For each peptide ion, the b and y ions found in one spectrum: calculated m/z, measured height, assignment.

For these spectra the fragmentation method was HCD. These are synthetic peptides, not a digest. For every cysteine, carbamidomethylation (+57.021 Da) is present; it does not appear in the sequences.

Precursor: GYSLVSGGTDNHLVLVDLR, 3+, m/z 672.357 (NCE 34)
- (175.119 220) <y1>
- (221.092 190) <b2>
- (288.203 1000) <y2>
- (308.124 261) <b3>
- (403.230 109) <y3>
- (421.208 45) <b4>
- (502.298 57) <y4>
- (520.277 27) <b5>
- (539.822 34) <y9++>
- (597.336 26) <y10++>
- (615.382 199) <y5>
- (704.881 144) <y13++>
- (714.451 214) <y6>
- (748.397 432) <y14++>
- (797.931 183) <y15++>
- (827.535 243) <y7>
- (854.473 41) <y16++>
- (897.989 34) <y17++>
- (964.594 122) <y8>
- (1078.637 54) <y9>
- (1193.664 47) <y10>
- (1408.754 29) <y13>
- (1495.786 58) <y14>

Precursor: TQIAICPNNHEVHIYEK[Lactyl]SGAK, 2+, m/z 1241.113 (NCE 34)
- (147.113 76) <y1>
- (230.114 1000) <b2>
- (275.171 88) <y3>
- (343.198 593) <b3>
- (362.203 277) <y4>
- (414.235 608) <b4>
- (562.320 147) <y5>
- (691.362 108) <y6>
- (854.425 338) <y7>
- (897.942 123) <y15++>
- (967.509 130) <y8>
- (1104.568 280) <y9>
- (1203.637 111) <y10>
- (1794.877 193) <y15>

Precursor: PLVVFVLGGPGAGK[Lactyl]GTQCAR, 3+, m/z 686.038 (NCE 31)
- (175.119 1000) <y1>
- (211.144 132) <b2>
- (246.156 65) <y2>
- (310.213 107) <b3>
- (346.661 50) <y6++>
- (409.281 48) <b4>
- (475.230 15) <y8++>
- (534.245 11) <y4>
- (556.349 43) <b5>
- (616.296 144) <y12++>
- (644.807 71) <y13++>
- (655.418 44) <b6>
- (692.314 90) <y6>
- (711.411 13) <b15++>
- (768.502 25) <b7>
- (824.417 28) <y16++>
- (825.523 10) <b8>
- (873.951 63) <y17++>
- (882.545 32) <b9>
- (892.431 28) <y7>
- (949.452 83) <y8>
- (1036.619 9) <b11>
- (1077.511 28) <y10>
- (1231.585 46) <y12>

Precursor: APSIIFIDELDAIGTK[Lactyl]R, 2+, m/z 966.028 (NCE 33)
- (169.097 149) <b2>
- (175.119 150) <y1>
- (256.129 365) <b3>
- (369.213 296) <b4>
- (375.235 38) <y2>
- (476.283 35) <y3>
- (482.297 139) <b5>
- (533.304 211) <y4>
- (629.366 94) <b6>
- (646.388 84) <y5>
- (717.425 561) <y6>
- (742.450 10) <b7>
- (832.452 189) <y7>
- (857.477 13) <b8>
- (945.536 174) <y8>
- (986.519 7) <b9>
- (1074.579 358) <y9>
- (1189.606 725) <y10>
- (1214.630 7) <b11>
- (1285.667 11) <b12>
- (1302.690 560) <y11>
- (1449.758 1000) <y12>
- (1562.842 424) <y13>
- (1675.927 50) <y14>
- (1762.958 84) <y15>

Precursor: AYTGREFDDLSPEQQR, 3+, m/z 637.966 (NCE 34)
- (175.119 1000) <y1>
- (235.108 298) <b2>
- (329.169 136) <y5++>
- (431.236 127) <y3>
- (560.279 263) <y4>
- (657.331 967) <y5>
- (744.363 377) <y6>
- (839.395 239) <y14++>
- (857.448 109) <y7>
- (1055.443 484) <b9>
- (1168.527 143) <b10>

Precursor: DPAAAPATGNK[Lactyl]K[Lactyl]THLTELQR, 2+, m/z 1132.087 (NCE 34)
- (175.119 196) <y1>
- (213.087 174) <b2>
- (284.124 898) <b3>
- (355.161 1000) <b4>
- (416.262 214) <y3>
- (426.198 718) <b5>
- (545.304 88) <y4>
- (646.352 241) <y5>
- (759.436 202) <y6>
- (784.923 70) <y12++>
- (835.447 128) <y13++>
- (896.495 375) <y7>
- (919.492 955) <y15++>
- (924.460 64) <b17++>
- (955.010 139) <y16++>
- (990.529 68) <y17++>
- (997.543 370) <y8>
- (1074.574 161) <y19++>
- (1197.659 243) <y9>
- (1397.775 147) <y10>
- (1511.818 70) <y11>
- (1568.839 240) <y12>
- (1669.887 166) <y13>
- (1740.924 116) <y14>
- (1837.977 733) <y15>
- (1909.014 118) <y16>